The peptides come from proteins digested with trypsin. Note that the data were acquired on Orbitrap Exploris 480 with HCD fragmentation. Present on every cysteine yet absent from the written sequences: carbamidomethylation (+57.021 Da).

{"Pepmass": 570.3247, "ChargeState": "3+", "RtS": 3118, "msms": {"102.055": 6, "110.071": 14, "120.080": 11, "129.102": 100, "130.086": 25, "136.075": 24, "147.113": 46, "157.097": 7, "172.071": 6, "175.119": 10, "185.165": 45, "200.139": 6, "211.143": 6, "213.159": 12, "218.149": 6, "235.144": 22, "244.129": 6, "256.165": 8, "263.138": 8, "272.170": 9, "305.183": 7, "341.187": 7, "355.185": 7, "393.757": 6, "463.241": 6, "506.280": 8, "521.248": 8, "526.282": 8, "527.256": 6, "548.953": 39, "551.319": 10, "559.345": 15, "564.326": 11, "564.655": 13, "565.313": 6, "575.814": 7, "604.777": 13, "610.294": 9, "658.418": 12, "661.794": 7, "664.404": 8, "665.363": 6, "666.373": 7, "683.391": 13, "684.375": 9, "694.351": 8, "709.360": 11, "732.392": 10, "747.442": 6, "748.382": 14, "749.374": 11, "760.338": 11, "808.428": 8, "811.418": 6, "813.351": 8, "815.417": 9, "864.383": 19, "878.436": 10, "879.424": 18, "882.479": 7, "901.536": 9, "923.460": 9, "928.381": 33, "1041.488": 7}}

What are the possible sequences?
GSAKHEVVDKVIEAVK
Certainty: confident

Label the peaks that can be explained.
102.055 = imm E, 110.071 = imm H, 129.102 = y1-18, 130.086 = y1-17, 147.113 = y1, 355.185 = b7(2+), 393.757 = y7(2+), 463.241 = b5-18, 526.282 = b10(2+), 559.345 = y5, 564.326 = parent-18(3+), 564.655 = parent-17(3+), 575.814 = b11(2+), 610.294 = b6, 658.418 = y6, 683.391 = y12(2+), 709.360 = b7, 732.392 = b14(2+), 747.442 = y13(2+), 808.428 = b8, 901.536 = y8, 923.460 = b9
Another precursor seems to contribute: NGSAM[Oxidation]LFVSAK/2 at m/z 570.79, with 172.071 = b2, 218.149 = y2, 305.183 = y3, 551.319 = y5, 664.404 = y6, 882.479 = y8